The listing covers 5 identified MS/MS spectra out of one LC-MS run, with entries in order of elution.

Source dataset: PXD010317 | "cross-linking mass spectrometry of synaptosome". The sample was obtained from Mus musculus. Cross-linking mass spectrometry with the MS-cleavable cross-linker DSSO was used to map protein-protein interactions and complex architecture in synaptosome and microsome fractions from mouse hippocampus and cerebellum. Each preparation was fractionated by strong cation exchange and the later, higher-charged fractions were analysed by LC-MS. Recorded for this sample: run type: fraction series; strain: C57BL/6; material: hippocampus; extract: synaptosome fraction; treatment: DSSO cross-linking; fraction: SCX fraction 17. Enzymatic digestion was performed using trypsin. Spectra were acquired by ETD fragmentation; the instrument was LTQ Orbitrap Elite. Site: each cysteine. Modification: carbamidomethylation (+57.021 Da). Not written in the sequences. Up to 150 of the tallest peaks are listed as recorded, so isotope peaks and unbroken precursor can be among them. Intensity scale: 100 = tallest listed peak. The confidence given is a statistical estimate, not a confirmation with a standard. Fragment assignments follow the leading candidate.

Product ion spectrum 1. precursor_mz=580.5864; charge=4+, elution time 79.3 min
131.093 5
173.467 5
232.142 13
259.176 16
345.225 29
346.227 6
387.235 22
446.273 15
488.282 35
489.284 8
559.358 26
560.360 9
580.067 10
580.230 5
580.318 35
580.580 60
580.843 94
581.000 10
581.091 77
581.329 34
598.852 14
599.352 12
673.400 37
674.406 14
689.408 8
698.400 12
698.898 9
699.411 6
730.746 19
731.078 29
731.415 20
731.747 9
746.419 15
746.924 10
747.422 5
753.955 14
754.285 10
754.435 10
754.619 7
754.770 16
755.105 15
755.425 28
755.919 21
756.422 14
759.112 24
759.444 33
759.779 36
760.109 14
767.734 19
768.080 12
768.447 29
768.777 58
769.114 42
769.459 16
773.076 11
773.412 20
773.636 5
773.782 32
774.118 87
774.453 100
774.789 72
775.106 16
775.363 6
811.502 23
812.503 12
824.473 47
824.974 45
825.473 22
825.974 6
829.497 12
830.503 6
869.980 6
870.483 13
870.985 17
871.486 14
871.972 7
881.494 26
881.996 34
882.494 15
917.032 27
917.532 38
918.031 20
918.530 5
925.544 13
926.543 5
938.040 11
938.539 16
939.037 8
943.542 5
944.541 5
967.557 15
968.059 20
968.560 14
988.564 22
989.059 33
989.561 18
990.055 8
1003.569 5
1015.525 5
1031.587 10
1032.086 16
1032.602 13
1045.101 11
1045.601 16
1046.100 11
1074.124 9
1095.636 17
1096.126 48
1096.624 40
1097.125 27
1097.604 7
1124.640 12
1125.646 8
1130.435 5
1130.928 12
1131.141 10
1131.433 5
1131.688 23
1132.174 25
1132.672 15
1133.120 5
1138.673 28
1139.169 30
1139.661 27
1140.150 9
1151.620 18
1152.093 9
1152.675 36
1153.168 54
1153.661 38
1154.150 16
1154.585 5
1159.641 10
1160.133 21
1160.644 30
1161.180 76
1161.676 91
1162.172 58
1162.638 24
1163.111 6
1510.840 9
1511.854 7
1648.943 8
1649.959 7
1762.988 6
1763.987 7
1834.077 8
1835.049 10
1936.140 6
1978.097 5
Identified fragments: z1 = 131.093 | z2 = 232.142 | z3 = 345.225 | z4 = 446.273 | z5 = 559.358 | z6 = 673.400 | z7 = 829.497 | z8 = 943.542 | z10^2 = 598.852 | z12^2 = 698.400 | z16^2 = 917.032 | z17^2 = 967.557 | z19^2 = 1031.587 | c2 = 259.176 | c4 = 387.235 | c5 = 488.282 | c8 = 811.502 | c9 = 925.544 | c11 = 1124.640 | c13^2 = 689.408 | c14^2 = 746.419 | c15^2 = 824.473 | c16^2 = 881.494 | c17^2 = 938.040 | c18^2 = 988.564 | c19^2 = 1045.101 | c20^2 = 1095.636 | c20^3 = 730.746 | z6+H = 674.406 | z7+H = 830.503 | z13+H = 1510.840 | precursor^3 = 773.782 | z3 iso1 = 346.227 | c5 iso1 = 489.284 | z5 iso1 = 560.360 | z10^2 iso1 = 599.352 | z12^2 iso1 = 698.898 | c20^3 iso1 = 731.078 | c20^3 iso2 = 731.415 | c20^3 iso3 = 731.747 | c14^2 iso1 = 746.924 | c14^2 iso2 = 747.422 | precursor^3 iso1 = 774.118 | precursor^3 iso2 = 774.453 | precursor^3 iso3 = 774.789 | c8 iso1 = 812.503 | c15^2 iso1 = 824.974 | c15^2 iso2 = 825.473 | c15^2 iso3 = 825.974 | c16^2 iso1 = 881.996 | c16^2 iso2 = 882.494 | z16^2 iso1 = 917.532 | z16^2 iso2 = 918.031 | z16^2 iso3 = 918.530 | c9 iso1 = 926.543 | c17^2 iso1 = 938.539 | c17^2 iso2 = 939.037 | z8 iso1 = 944.541 | z17^2 iso1 = 968.059 | z17^2 iso2 = 968.560 | c18^2 iso1 = 989.059 | c18^2 iso2 = 989.561 | c18^2 iso3 = 990.055 | z19^2 iso1 = 1032.086 | c19^2 iso1 = 1045.601 | c19^2 iso2 = 1046.100 | c11 iso1 = 1125.646 | z13+H iso1 = 1511.854
Candidates: {"IQGATIPINQARPNRNLTLTK": 0.99}

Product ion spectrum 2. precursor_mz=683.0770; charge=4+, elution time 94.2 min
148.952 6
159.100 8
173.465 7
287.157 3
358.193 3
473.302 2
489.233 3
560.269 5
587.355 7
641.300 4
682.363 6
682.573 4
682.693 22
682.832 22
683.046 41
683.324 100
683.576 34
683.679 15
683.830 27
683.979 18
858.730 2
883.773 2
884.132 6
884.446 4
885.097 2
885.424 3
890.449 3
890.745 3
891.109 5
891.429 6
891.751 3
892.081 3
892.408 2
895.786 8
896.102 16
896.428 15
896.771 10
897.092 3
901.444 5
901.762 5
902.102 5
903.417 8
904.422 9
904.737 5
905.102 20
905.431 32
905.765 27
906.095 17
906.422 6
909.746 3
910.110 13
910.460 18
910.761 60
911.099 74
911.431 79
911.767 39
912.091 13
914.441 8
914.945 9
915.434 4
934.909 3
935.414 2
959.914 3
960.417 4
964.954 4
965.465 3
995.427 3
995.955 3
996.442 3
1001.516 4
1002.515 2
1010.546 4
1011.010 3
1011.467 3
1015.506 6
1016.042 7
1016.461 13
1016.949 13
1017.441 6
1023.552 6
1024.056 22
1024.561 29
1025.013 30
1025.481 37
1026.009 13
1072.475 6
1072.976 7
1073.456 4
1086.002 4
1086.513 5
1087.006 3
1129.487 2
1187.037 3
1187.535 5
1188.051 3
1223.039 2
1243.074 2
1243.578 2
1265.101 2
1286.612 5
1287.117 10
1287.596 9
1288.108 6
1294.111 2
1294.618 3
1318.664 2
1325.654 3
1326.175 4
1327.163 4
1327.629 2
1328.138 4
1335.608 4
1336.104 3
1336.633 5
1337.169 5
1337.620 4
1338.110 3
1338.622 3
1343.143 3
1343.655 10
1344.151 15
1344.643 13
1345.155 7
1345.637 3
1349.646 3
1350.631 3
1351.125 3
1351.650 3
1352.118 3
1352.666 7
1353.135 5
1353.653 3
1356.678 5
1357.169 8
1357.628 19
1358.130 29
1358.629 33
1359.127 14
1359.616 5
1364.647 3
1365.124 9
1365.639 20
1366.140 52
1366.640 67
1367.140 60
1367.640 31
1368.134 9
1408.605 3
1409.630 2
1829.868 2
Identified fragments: z1 = 159.100 | z2 = 287.157 | z3 = 358.193 | z4 = 489.233 | z5 = 560.269 | z19^2 = 1072.475 | z20^2 = 1129.487 | c4 = 473.302 | c5 = 587.355 | c15^2 = 914.441 | c19^2 = 1086.002 | c21^2 = 1187.037 | c23^2 = 1286.612 | z9+H = 904.422 | c15^2 iso1 = 914.945 | z19^2 iso1 = 1072.976 | c19^2 iso1 = 1086.513 | c19^2 iso2 = 1087.006 | c21^2 iso1 = 1187.535 | c23^2 iso1 = 1287.117
Candidates: {"QTIINDYITSQQMHHNAASAMAQR": 0.90}

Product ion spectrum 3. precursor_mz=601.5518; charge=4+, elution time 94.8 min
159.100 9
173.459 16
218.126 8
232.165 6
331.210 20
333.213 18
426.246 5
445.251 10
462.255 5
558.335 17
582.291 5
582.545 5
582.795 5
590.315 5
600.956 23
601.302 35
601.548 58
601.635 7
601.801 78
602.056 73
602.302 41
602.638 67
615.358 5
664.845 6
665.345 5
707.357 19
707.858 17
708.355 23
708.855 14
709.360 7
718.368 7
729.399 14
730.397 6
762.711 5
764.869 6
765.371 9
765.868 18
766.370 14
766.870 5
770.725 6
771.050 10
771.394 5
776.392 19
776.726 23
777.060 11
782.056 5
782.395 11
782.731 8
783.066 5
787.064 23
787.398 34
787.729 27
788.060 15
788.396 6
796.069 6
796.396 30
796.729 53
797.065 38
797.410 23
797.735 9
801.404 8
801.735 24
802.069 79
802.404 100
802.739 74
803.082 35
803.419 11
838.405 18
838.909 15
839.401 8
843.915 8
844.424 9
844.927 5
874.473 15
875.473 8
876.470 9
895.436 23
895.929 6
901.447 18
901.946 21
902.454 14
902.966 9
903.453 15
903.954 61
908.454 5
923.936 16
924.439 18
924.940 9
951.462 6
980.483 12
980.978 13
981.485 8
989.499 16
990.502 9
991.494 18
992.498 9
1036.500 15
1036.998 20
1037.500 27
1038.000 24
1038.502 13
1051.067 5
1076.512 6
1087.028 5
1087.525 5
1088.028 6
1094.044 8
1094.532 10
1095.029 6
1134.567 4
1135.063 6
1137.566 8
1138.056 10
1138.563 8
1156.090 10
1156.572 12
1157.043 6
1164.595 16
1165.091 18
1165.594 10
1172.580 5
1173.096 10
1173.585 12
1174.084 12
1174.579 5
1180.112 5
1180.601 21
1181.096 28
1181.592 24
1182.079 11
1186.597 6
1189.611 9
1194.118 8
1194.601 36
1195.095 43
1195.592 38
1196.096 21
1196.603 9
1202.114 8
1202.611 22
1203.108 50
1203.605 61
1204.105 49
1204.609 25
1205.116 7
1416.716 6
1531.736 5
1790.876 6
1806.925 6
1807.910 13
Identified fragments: z2 = 218.126 | z3 = 331.210 | z4 = 445.251 | z5 = 558.335 | z6 = 615.358 | z7 = 729.399 | z8 = 876.470 | z9 = 991.494 | z12^2 = 664.845 | z13^2 = 708.355 | z14^2 = 765.868 | z15^2 = 843.915 | z18^2 = 1036.500 | z19^2 = 1087.028 | z20^3 = 762.711 | c2 = 232.165 | c3 = 333.213 | c4 = 462.255 | c5 = 590.315 | c6 = 718.368 | c7 = 874.473 | c8 = 989.499 | c12^2 = 707.357 | c13^2 = 764.869 | c14^2 = 838.405 | c16^2 = 923.936 | c17^2 = 980.483 | c19^2 = 1094.044 | c20^2 = 1137.566 | z9+H = 992.498 | z13+H = 1416.716 | z14+H = 1531.736 | precursor^4 = 601.548 | precursor^3 = 801.735 | precursor^4 iso1 = 601.801 | precursor^4 iso2 = 602.056 | precursor^4 iso3 = 602.302 | z12^2 iso1 = 665.345 | c12^2 iso1 = 707.858 | z13^2 iso1 = 708.855 | z13^2 iso2 = 709.360 | z7 iso1 = 730.397 | c13^2 iso1 = 765.371 | z14^2 iso1 = 766.370 | z14^2 iso2 = 766.870 | c14^2 iso1 = 838.909 | z15^2 iso1 = 844.424 | z15^2 iso2 = 844.927 | c7 iso1 = 875.473 | c16^2 iso1 = 924.439 | c16^2 iso2 = 924.940 | c17^2 iso1 = 980.978 | c17^2 iso2 = 981.485 | c8 iso1 = 990.502 | z18^2 iso1 = 1036.998 | z18^2 iso2 = 1037.500 | z18^2 iso3 = 1038.000 | z19^2 iso1 = 1087.525 | z19^2 iso2 = 1088.028
Candidates: {"TITEQQRDSLSHDFNGLNLSK": 0.99}

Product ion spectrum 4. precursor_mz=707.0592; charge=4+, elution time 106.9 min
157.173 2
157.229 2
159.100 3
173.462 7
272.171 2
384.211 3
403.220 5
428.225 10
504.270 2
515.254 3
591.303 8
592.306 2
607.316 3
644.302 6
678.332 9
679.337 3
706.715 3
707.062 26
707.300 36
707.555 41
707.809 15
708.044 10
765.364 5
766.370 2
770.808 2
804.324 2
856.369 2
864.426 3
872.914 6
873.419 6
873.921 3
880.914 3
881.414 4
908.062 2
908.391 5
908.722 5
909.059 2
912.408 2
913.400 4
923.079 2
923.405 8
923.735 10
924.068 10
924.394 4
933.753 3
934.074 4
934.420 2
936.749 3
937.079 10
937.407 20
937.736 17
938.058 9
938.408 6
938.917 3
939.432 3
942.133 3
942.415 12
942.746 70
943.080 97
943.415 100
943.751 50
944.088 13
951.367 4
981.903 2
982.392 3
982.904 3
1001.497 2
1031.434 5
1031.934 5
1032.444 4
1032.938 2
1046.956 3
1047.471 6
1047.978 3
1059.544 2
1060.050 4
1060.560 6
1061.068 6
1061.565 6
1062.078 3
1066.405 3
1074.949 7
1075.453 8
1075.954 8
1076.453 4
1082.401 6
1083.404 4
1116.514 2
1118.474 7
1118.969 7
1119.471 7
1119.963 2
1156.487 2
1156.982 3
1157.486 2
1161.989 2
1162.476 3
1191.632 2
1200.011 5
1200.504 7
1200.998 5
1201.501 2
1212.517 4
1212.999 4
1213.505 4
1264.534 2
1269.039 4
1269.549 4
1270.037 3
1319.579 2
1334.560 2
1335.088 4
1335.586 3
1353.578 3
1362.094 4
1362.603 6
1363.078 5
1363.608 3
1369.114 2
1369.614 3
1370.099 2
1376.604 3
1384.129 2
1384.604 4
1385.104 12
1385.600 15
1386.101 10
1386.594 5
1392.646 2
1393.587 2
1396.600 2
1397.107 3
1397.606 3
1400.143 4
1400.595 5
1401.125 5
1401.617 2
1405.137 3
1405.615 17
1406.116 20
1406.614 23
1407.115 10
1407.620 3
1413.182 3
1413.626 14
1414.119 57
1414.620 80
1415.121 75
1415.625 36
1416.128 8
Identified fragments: y2 = 272.171 | y5 = 607.316 | z1 = 159.100 | z3 = 403.220 | z4 = 504.270 | z5 = 591.303 | z6 = 678.332 | z7 = 765.364 | z8 = 864.426 | z9 = 1001.497 | z10 = 1116.514 | z16^2 = 872.914 | z20^2 = 1156.487 | z21^2 = 1200.011 | z24^3 = 908.062 | c4 = 428.225 | c5 = 515.254 | c6 = 644.302 | c7 = 804.324 | c8 = 951.367 | c9 = 1082.401 | c13^2 = 770.808 | c17^2 = 981.903 | c18^2 = 1031.434 | c19^2 = 1074.949 | c20^2 = 1118.474 | c21^2 = 1161.989 | c22^2 = 1212.517 | c24^2 = 1334.560 | z5+H = 592.306 | z6+H = 679.337 | z7+H = 766.370 | precursor^4 = 707.062 | precursor^3 = 942.415 | z16^2 iso1 = 873.419 | z16^2 iso2 = 873.921 | z24^3 iso1 = 908.391 | z24^3 iso2 = 908.722 | z24^3 iso3 = 909.059 | c18^2 iso1 = 1031.934 | c18^2 iso2 = 1032.444 | c18^2 iso3 = 1032.938 | c19^2 iso1 = 1075.453 | c19^2 iso2 = 1075.954 | c19^2 iso3 = 1076.453 | c9 iso1 = 1083.404 | c20^2 iso1 = 1118.969 | c20^2 iso2 = 1119.471 | z20^2 iso1 = 1156.982 | z20^2 iso2 = 1157.486 | z21^2 iso1 = 1200.504 | z21^2 iso2 = 1200.998 | z21^2 iso3 = 1201.501
Candidates: {"SSVHSECM[+15.9949]MMPVMLGDHVSSSTFPR": 0.90, "SSVHSECMM[+15.9949]MPVMLGDHVSSSTFPR": 0.05}

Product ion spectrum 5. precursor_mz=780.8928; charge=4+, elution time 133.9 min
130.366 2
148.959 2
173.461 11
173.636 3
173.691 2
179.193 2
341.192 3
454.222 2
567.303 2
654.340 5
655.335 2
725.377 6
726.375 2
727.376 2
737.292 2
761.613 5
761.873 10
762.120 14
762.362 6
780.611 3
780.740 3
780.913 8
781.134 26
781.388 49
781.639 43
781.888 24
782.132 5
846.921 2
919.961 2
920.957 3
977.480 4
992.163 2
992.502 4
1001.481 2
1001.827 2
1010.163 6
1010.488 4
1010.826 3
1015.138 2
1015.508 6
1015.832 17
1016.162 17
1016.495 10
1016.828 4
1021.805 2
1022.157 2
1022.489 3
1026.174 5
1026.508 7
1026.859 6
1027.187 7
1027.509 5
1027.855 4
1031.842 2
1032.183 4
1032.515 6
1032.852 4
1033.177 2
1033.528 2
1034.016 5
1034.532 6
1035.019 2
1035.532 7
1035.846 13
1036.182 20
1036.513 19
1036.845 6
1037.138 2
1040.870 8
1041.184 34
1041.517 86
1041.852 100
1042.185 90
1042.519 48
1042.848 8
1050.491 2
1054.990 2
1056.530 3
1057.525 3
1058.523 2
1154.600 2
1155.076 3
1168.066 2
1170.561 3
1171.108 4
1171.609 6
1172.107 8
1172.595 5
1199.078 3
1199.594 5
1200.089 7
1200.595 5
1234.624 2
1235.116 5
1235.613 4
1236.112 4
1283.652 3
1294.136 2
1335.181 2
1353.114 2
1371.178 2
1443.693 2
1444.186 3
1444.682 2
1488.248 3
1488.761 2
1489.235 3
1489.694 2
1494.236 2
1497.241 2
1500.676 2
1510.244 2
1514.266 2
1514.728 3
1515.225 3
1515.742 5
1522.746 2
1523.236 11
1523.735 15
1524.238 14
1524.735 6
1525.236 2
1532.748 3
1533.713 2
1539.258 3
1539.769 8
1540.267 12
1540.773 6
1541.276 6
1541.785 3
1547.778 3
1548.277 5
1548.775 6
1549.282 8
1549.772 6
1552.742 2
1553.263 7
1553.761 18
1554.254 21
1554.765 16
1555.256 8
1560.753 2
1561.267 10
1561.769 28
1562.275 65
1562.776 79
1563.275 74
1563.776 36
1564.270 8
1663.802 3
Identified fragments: z17^2 = 919.961 | z22^2 = 1199.078 | z23^2 = 1234.624 | c4 = 454.222 | c5 = 567.303 | c6 = 654.340 | c7 = 725.377 | c10 = 1056.530 | c11 = 1170.561 | c12 = 1283.652 | c7 iso1 = 726.375 | c7 iso2 = 727.376 | c10 iso1 = 1057.525 | c10 iso2 = 1058.523 | z23^2 iso1 = 1235.116 | z23^2 iso2 = 1235.613 | z23^2 iso3 = 1236.112
Candidates: {"MHPALSAFPSNIFYEGSLQNGVTAADRVK": 0.90}